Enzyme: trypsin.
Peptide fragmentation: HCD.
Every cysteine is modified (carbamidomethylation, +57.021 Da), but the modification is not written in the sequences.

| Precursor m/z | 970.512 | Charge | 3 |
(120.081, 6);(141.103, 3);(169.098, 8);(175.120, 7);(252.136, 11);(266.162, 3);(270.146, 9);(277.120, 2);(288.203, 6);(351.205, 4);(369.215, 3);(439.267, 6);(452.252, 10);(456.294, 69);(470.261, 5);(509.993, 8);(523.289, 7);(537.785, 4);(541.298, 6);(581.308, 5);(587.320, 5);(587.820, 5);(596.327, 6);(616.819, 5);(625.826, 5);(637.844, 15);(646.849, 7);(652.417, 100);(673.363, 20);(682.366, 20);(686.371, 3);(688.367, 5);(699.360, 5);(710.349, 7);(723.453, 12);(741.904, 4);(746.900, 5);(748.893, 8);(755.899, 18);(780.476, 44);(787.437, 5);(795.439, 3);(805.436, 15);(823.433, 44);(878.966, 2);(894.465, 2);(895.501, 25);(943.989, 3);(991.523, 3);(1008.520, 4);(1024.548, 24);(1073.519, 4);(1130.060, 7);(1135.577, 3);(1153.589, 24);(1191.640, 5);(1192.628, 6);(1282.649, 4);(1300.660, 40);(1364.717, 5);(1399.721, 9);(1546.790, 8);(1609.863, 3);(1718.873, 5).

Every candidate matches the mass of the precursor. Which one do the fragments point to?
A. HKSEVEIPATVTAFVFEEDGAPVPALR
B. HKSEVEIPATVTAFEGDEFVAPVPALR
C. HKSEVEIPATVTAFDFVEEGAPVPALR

Answer: A
Matching the b and y ions to the spectrum gives 26 for A, 18 for B and 19 for C.

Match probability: 99%
Annotation:
  120.081 imm. F
  141.103 int PA-CO
  169.098 int PA
  175.120 y1
  252.136 int PAT-H2O
  266.162 b2
  270.146 int PAT
  277.120 int FE
  288.203 y2
  369.215 int PATV
  439.267 y4-NH3
  456.294 y4
  470.261 int PATVT
  537.785 b10-H2O(2+)
  541.298 int PATVTA
  581.308 b5
  587.320 b11-H2O(2+)
  587.820 b11-H2O(2+) 13C
  596.327 b11(2+)
  637.844 b12-H2O(2+)
  646.849 b12(2+)
  652.417 y6
  673.363 b13-H2O(2+)
  682.366 b13(2+)
  710.349 b6
  723.453 y7
  746.900 b14-H2O(2+)
  755.899 b14(2+)
  780.476 y8
  795.439 a7
  805.436 b15(2+)
  823.433 b7
  878.966 b16(2+)
  895.501 y9
  991.523 b9
  1024.548 y10
  1135.577 y11-H2O
  1153.589 y11
  1191.640 b11
  1282.649 y12-H2O
  1300.660 y12
  1399.721 y13
  1546.790 y14
  1609.863 b15
  1718.873 y16